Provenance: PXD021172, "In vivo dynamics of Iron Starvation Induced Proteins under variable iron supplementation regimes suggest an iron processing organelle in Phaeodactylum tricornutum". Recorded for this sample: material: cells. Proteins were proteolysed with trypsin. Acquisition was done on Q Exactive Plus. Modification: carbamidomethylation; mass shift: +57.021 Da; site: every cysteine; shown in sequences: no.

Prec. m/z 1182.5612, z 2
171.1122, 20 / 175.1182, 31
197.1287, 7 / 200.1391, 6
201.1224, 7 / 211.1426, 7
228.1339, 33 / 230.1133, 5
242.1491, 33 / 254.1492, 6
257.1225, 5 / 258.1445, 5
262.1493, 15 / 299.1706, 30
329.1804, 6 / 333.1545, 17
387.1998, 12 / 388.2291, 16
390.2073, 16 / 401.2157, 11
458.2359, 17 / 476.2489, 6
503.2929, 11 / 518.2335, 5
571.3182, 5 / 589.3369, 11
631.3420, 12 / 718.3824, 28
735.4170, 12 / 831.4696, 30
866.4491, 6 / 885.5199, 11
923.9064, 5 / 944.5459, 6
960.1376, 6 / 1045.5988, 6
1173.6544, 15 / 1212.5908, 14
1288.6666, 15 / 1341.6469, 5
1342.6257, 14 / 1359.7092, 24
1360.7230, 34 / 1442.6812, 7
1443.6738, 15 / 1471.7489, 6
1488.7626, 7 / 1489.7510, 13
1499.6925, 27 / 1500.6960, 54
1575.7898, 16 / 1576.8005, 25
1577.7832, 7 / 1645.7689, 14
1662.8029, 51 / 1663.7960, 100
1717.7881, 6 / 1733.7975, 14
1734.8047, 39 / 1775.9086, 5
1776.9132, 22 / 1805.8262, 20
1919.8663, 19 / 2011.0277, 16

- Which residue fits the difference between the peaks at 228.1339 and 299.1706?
  The separation is 71.0367, consistent with alanine (A) at residue mass 71.0371.

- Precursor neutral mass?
  2363.108 Da, where the mass equals 2 times (m/z − 1.00728).

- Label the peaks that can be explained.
  175.1182 = y1; 388.2291 = y3; 735.4170 = y6; 866.4491 = y7; 1212.5908 = y10; 1341.6469 = y11; 1442.6812 = y12; 1499.6925 = y13; 1733.7975 = y15; 228.1339 = b2; 299.1706 = b3; 718.3824 = y6-NH3; 200.1391 = a2; 257.1225 = int(NAA); 333.1545 = int(NAF)

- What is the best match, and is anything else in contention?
  #1 INAFNAAYGTESCVMSFIVNR: 0.99

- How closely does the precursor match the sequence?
  +1.7 ppm, based on a calculated m/z of 1182.5592.